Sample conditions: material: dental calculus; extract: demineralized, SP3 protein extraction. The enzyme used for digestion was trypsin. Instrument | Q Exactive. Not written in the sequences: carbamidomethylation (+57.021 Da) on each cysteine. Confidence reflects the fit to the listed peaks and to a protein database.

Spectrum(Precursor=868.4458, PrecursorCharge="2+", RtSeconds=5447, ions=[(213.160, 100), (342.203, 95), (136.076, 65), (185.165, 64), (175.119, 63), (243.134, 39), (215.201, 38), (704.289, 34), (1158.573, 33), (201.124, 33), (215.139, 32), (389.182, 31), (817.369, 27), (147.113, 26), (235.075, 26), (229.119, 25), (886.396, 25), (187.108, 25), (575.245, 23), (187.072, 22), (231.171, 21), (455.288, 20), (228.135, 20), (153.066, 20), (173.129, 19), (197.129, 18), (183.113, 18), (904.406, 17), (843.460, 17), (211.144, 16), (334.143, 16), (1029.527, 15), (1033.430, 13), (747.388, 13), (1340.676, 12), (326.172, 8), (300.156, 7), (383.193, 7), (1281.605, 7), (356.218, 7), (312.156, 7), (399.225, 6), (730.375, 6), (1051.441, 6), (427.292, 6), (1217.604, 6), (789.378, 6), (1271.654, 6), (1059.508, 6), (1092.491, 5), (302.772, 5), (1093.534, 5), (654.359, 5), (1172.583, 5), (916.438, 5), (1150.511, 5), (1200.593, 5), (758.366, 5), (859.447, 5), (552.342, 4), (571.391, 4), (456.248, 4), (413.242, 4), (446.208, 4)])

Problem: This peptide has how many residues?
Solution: It contains 15 residues.

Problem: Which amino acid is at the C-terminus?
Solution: L/I = leucine or isoleucine.

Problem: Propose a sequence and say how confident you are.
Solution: VLELPYQGEELSM[Oxidation]VI
Estimated probability: 99%
Not ruled out: none in contention

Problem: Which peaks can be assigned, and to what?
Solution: y2 (231.171), y11 (1281.605), b2 (213.160), b3 (342.203), b4 (455.288), b5 (552.342), b7 (843.460), b9 (1029.527), b10 (1158.573), b11 (1271.654), y11-CH4SO (1217.604), b12-H2O (1340.676), a2 (185.165), a4 (427.292), precursor-H2O^2 (859.447), internal SM[Oxidation]V (334.143), internal LEL (356.218), internal PYQ (389.182), internal PYQG (446.208), internal PYQGE (575.245), internal PYQGEE (704.289), Y immonium (136.076)